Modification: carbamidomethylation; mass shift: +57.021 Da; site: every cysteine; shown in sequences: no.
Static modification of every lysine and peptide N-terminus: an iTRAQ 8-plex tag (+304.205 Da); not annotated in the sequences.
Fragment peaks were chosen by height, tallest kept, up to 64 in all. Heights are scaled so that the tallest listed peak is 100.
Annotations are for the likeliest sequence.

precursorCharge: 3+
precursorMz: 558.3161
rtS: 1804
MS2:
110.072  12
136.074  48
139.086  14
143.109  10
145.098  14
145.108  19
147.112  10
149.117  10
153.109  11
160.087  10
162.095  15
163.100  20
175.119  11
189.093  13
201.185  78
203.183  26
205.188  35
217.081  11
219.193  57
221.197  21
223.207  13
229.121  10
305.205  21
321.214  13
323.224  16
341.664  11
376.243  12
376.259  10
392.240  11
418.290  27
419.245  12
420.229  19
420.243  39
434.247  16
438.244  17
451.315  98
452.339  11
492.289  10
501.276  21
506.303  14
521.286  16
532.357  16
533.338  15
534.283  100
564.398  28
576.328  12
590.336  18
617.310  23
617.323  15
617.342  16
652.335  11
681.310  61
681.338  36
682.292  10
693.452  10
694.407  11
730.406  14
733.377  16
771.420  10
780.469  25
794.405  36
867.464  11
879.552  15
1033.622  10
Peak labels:
* 392.240 = a1
* 420.243 = b1
* 451.315 = y1
* 534.283 = b2
* 564.398 = y2
* 617.323 = b3-64
* 681.310 = b3
* 693.452 = y3
* 730.406 = b4-64
* 780.469 = y4
* 794.405 = b4
* 879.552 = y5
Best match: DNM(ox)LVSELK
Conf.: secure
Protein match: Ubiquitin-like protein ISG15 (ISG15, B3IX46)
Neutral mass: 1671.926 Da

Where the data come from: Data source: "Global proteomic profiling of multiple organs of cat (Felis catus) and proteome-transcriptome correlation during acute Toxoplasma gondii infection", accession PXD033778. Source species: Felis catus. Cats were orally infected with Toxoplasma gondii PRU cysts or given PBS, and six organs were harvested on day 7 post-infection. iTRAQ 8-plex proteomics compared infected and control cats in each organ. The sample: time: 7 days post-infection. Digestion of the proteins employed trypsin. The experiment used TripleTOF 5600 as its mass spectrometer.